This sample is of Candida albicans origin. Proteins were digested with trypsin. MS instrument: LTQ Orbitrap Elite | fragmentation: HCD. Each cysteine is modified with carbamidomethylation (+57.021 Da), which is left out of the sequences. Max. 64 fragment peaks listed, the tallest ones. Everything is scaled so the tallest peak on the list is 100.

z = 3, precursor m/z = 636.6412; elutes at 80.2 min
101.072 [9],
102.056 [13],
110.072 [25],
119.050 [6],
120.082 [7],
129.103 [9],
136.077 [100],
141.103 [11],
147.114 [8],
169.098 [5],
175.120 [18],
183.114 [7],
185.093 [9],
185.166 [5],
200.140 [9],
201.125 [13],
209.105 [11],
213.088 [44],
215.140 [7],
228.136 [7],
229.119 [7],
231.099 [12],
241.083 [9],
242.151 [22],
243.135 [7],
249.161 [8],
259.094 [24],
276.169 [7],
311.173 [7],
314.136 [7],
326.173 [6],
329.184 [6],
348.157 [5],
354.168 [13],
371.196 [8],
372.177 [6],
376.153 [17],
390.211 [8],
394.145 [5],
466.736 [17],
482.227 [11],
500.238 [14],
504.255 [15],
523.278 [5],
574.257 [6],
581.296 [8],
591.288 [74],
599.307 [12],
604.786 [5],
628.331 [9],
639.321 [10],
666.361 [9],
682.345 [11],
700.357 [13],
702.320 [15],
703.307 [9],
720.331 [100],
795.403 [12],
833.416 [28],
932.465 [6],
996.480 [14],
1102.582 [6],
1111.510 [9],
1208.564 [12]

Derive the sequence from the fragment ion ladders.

The precursor's neutral mass is 1906.902 Da, given m/z 636.6412 and charge 3+.

y ladder (C-terminus first), start = water + proton (19.018):
y1 175.120: +156.102 = R
y2 276.169: +101.049 = T
y3 390.211: +114.042 = N
y4 504.255: +114.044 = N
y5 591.288: +87.033 = S
y6 720.331: +129.043 = E
y7 833.416: +113.085 = L/I
y8 996.480: +163.064 = Y
y9 1111.510: +115.030 = D
y10 1208.564: +97.054 = P
Delta (MH+ - last y): 699.35 = an unresolved gap

b series from the N-terminal end, starting value H+ (1.007):
b2 259.094: +258.087 = a mass that would fit E + E
b3 372.177: +113.083 = L/I
b4 500.238: +128.061 = Q
b5 599.307: +99.069 = V
b6 700.357: +101.050 = T

That gives [gap 258.087]LQVTPDYLESNNTR; these steps do not settle the rest. L stands for leucine or isoleucine, which have the same mass.

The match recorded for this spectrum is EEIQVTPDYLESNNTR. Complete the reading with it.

- EE: calculated 258.085, observed 258.087
Whole peptide: calculated 1906.891 Da, measured 1906.902.

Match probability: 99%
Annotated peaks: 101.072 immonium Q | 102.056 a(1) | 136.077 immonium Y | 175.120 y(1) | 183.114 internal VT-H2O | 185.093 internal PD-CO | 200.140 internal QV-CO | 201.125 internal VT | 213.088 internal PD | 215.140 internal EI-CO | 228.136 internal QV | 231.099 a(2) | 241.083 b(2)-H2O | 242.151 internal IQ | 243.135 internal EI | 259.094 b(2) | 276.169 y(2) | 311.173 internal QVT-H2O | 314.136 internal TPD | 329.184 internal QVT | 354.168 b(3)-H2O | 371.196 internal EIQ | 372.177 b(3) | 376.153 internal PDY | 390.211 y(3) | 482.227 b(4)-H2O | 500.238 b(4) | 504.255 y(4) | 574.257 y(5)-NH3 | 581.296 b(5)-H2O | 591.288 y(5) | 599.307 b(5) | 604.786 y(10)(2+) | 682.345 b(6)-H2O | 700.357 b(6) | 702.320 y(6)-H2O | 703.307 y(6)-NH3 | 720.331 y(6) | 833.416 y(7) | 996.480 y(8) | 1111.510 y(9) | 1208.564 y(10)